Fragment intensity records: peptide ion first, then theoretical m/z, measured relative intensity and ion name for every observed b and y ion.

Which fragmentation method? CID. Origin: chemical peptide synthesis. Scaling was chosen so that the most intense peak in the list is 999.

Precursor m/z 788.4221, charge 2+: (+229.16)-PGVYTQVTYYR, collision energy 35
327.223 30 b1
338.182 40 y2
384.244 320 b2
465.738 10 y7++
483.313 589 b3
501.246 90 y3
596.803 50 y9++
602.293 190 y4
646.376 440 b4
701.362 130 y5
747.424 240 b5
829.420 140 y6
875.482 559 b6
930.468 450 y7
974.551 440 b7
1075.599 420 b8
1093.531 999 y8
1192.600 160 y9
1238.662 170 b9
1249.621 260 y10
1401.725 280 b10

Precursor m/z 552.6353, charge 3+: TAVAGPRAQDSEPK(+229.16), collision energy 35
173.092 40 b2
237.168 290 y2++
272.160 100 b3
343.198 70 b4
345.205 20 y4++
376.276 80 y1
400.219 50 b5
426.738 10 b9++
466.748 10 y6++
473.328 909 y2
484.251 50 b10++
497.272 40 b6
502.267 20 y7++
527.767 90 b11++
592.289 999 b12++
602.371 30 y3
628.843 250 y9++
640.815 10 b13++
657.354 500 y10++
689.403 20 y4
692.873 699 y11++
724.410 10 b8
742.407 330 y12++
804.430 10 y5
852.469 10 b9
1183.570 60 b12

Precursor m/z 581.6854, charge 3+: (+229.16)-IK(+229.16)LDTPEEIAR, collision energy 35
175.119 20 y1
343.254 20 b1
350.760 40 b2++
359.240 60 y3
407.302 40 b3++
464.815 999 b4++
488.283 60 y4
515.339 70 b5++
628.387 100 b7++
692.908 210 b8++
700.901 80 y10++
714.378 60 y6
749.450 90 b9++
784.969 90 b10++
815.426 340 y7
928.623 10 b4
930.453 20 y8
1043.537 10 y9

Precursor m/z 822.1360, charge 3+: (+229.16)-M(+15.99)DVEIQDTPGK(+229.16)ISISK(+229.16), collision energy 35
463.308 40 y2
644.424 200 y8++
663.424 80 y4
694.948 999 y9++
776.508 40 y5
873.032 80 y12++
901.492 40 b12++
937.554 40 y13++
987.088 160 y14++
1044.601 40 y15++
1076.513 160 b7

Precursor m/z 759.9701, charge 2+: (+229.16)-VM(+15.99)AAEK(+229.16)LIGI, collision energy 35
302.207 20 y3
329.239 80 b1
476.274 40 b2
547.311 20 b3
552.828 120 b6++
595.854 70 y9++
609.370 549 b7++
618.348 40 b4
665.912 999 b8++
694.423 350 b9++
747.391 60 b5
772.549 90 y5
901.592 40 y6
972.629 50 y7
1043.666 60 y8
1190.702 70 y9

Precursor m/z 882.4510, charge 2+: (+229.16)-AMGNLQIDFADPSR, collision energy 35
301.207 40 b1
359.204 839 y3
432.248 50 b2
474.231 20 y4
489.269 20 b3
545.268 10 y5
603.312 80 b4
692.336 490 y6
716.396 70 b5
807.363 50 y7
844.455 120 b6
920.447 30 y8
957.539 90 b7
1048.506 40 y9
1072.566 549 b8
1161.590 30 y10
1219.634 50 b9
1275.633 20 y11
1290.671 60 b10
1332.654 60 y12
1405.698 999 b11
1463.695 60 y13
1589.783 20 b13

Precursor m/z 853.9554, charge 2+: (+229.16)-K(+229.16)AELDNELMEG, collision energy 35
508.313 280 b5++
565.335 120 b6++
587.428 40 b1
629.856 759 b7++
658.465 10 b2
686.398 819 b8++
751.918 709 b9++
787.508 60 b3
807.319 60 y7
816.439 999 b10++
900.592 30 b4
1015.619 130 b5
1129.662 20 b6
1258.704 50 b7
1371.788 60 b8

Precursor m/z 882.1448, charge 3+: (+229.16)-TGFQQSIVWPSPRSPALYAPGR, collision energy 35
329.193 80 y3
331.218 80 b1
388.239 80 b2
400.230 80 y4
422.737 40 y8++
535.308 200 b3
563.294 160 y5
592.830 80 y11++
636.346 40 y12++
663.366 280 b4
676.378 240 y6
684.873 440 y13++
747.415 160 y7
777.912 400 y14++
791.425 360 b5
827.447 440 y15++
844.468 480 y8
857.467 120 b13++
927.505 280 y17++
931.500 240 y9
949.510 40 b15++
985.028 160 b16++
991.541 519 b7
1041.570 320 b17++
1055.563 320 y19++
1087.601 120 y10
1090.609 719 b8
1123.102 440 b18++
1129.097 80 y20++
1157.608 879 y21++
1158.621 999 b19++
1207.147 40 b20++
1235.658 719 b21++
1276.689 240 b9
1368.738 40 y13

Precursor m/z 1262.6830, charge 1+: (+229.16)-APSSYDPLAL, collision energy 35
572.324 20 b4
735.387 30 b5
778.398 20 y7
850.414 999 b6
947.467 10 b7
962.483 110 y9
1060.551 90 b8
1131.588 210 b9